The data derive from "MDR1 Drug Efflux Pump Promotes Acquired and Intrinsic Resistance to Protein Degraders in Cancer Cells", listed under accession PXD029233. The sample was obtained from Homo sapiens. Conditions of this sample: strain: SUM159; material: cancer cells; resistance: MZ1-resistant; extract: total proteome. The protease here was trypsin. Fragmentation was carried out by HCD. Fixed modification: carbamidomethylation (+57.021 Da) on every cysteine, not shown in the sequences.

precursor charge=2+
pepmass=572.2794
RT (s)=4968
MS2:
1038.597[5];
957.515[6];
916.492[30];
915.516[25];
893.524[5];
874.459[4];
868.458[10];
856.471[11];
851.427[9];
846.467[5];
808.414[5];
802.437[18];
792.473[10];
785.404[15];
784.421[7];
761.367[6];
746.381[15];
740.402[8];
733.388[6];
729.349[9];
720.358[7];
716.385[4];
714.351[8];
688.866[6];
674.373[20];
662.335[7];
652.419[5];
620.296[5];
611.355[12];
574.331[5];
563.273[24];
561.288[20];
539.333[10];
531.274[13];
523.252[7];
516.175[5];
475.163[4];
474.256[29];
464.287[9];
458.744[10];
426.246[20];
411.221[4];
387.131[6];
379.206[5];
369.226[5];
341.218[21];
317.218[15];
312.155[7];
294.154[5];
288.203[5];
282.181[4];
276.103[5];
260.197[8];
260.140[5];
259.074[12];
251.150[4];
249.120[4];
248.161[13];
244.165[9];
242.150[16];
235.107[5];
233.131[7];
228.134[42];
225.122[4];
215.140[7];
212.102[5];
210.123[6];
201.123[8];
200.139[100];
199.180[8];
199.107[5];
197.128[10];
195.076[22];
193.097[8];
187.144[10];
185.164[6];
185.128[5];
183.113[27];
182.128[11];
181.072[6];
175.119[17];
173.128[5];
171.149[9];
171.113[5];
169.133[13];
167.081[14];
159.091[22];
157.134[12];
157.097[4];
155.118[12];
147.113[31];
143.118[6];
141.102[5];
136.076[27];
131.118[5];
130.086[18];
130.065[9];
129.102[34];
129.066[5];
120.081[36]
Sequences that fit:
1. QM(ox)QEFFGLK [0.99]
Chemical formula: C52H78N12O15S; Calculated monoisotopic mass: 1142.5430 Da; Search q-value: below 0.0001; Source protein: Interstitial collagenase (MMP1, P03956); Residues: 66-74; Measured neutral mass: 1142.544 Da
Peaks accounted for: 147.113: y1, 260.197: y2, 317.218: y3, 464.287: y4, 611.355: y5, 740.402: y6, 868.458: y7, 276.103: b2, 129.102: y1-H2O, 130.086: y1-NH3, 851.427: y7-NH3, 212.102: b2-CH4SO, 259.074: b2-NH3, 387.131: b3-NH3, 516.175: b4-NH3, 563.273: precursor-H2O^2, 120.081: F immonium
Likely interfering peptide: NLLQLSPETK (2+), giving 228.134: b2, 248.161: y2, 341.218: b3, 474.256: y4, 561.288: y5, 674.373: y6, 915.516: y8